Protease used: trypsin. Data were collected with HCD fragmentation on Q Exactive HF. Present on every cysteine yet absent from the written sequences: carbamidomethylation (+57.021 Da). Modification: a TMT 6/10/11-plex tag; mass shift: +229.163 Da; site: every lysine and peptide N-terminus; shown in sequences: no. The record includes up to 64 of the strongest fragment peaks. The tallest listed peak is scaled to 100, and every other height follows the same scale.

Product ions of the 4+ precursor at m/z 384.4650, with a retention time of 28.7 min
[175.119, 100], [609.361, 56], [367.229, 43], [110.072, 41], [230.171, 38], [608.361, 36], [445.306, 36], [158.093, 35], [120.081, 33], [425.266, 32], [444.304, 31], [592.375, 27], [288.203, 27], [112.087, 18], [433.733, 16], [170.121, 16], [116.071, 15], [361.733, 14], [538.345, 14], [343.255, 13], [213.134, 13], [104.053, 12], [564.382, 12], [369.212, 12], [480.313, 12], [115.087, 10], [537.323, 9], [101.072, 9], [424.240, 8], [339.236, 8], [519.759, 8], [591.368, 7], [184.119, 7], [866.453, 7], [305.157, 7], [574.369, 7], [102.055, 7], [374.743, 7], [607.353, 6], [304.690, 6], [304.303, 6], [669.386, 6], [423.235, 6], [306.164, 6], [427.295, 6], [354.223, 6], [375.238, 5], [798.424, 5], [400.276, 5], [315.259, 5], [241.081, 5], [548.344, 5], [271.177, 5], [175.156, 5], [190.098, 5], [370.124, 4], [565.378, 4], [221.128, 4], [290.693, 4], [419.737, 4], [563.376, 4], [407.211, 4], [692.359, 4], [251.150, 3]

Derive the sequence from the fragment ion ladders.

The precursor ion (m/z 384.4650, charge 4+) has a neutral mass of 1533.831 Da.

y ladder (C-terminus first), start = water + proton (19.018):
y1 175.119: +156.101 = R
y2 288.203: +113.084 = L/I
y3 425.266: +137.063 = H
y4 538.345: +113.079 = L/I
y5 669.386: +131.041 = M
y6 798.424: +129.038 = E
Mass difference, last y ion to MH+: 736.41 = a gap, left open

b ions read from the N-terminal end; the starting point is a proton (1.007):
b1 367.229: +366.222 = H with the terminal +229.16
b2 480.313: +113.084 = L/I
b3 608.361: +128.048 = Q
b5 866.453: +258.092 = a mass that would fit E + E

b 608.361 plus y 798.424 differs from the neutral mass plus two protons by 129.06 = E

HLQEEMLHLR matches; calculated mass 1533.829 Da. These steps cannot tell L from I.

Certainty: 99%
Peak annotations: 101.072: immonium Q | 102.055: immonium E | 104.053: immonium M | 110.072: immonium H | 112.087: immonium R-NH3 | 158.093: y1-NH3 | 175.119: y1 | 184.119: b1^2 | 213.134: y3^2 | 230.171: intact tag | 251.150: internal LH | 271.177: y2-NH3 | 288.203: y2 | 304.690: b3^2 | 339.236: a1 | 367.229: b1 | 369.212: b4^2 | 425.266: y3 | 433.733: b5^2 | 480.313: b2 | 519.759: y8-NH3^2 | 538.345: y4 | 608.361: b3 | 669.386: y5 | 798.424: y6 | 866.453: b5